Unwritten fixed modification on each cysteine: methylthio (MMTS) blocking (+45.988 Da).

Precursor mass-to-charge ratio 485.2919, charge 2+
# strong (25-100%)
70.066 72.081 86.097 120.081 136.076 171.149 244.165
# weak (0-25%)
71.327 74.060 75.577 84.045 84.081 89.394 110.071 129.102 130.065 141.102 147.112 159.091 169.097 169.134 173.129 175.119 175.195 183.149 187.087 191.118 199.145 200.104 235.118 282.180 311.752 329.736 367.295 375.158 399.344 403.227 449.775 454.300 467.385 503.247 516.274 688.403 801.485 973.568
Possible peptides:
1. APLAYPLPK	confident
Modifications: none | Formula: C48H76N10O11 | Error: -0.3 ppm | Intensity explained: 54% | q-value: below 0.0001 | Protein: Adenylate kinase-like (LOC103514940, A0A1S3DB14) | Species: Diaphorina citri | Precursor neutral mass: 968.569 Da
Peak annotations: 70.07 (immonium P), 84.08 (immonium K-NH3), 86.10 (immonium L/I), 129.10 (y1-H2O), 136.08 (immonium Y), 141.10 (a2), 147.11 (y1), 169.10 (b2), 244.17 (y2), 282.18 (b3), 449.78 (y8 2+), 454.30 (y4), 516.27 (b5), 688.40 (y6), 801.49 (y7)

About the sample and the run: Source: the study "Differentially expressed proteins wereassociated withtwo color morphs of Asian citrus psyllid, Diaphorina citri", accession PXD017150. This sample is of Diaphorina citri origin. Digestion enzyme: trypsin. Measurements were performed with Q Exactive as the instrument.